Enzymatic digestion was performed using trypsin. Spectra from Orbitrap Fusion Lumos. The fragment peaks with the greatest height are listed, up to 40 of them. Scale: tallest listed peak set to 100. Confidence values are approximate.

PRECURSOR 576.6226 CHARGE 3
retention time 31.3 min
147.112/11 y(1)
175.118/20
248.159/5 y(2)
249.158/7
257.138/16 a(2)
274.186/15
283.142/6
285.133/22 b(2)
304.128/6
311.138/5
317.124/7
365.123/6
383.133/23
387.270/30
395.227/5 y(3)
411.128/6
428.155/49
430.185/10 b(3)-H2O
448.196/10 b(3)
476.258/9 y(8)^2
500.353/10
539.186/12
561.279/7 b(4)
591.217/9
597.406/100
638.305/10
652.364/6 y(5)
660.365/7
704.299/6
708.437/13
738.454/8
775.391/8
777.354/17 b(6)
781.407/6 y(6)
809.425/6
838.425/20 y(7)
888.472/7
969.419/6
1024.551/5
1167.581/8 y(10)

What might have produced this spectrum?
#1 HFYITDLGEKEFTK - 0.99

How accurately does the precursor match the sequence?
Against the calculated m/z of 576.6262, the error is -6.2 ppm.

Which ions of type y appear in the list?
y1, y2, y3, y5, y6, y7, y8 and y10.

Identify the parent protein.
ArsR family transcriptional regulator (Fjoh_4694, A5FAS5), residues 45 to 58.

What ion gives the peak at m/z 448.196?
The annotation at m/z 448.196 is b(3), which stands for the first 3 residues (HFY), charge 1+.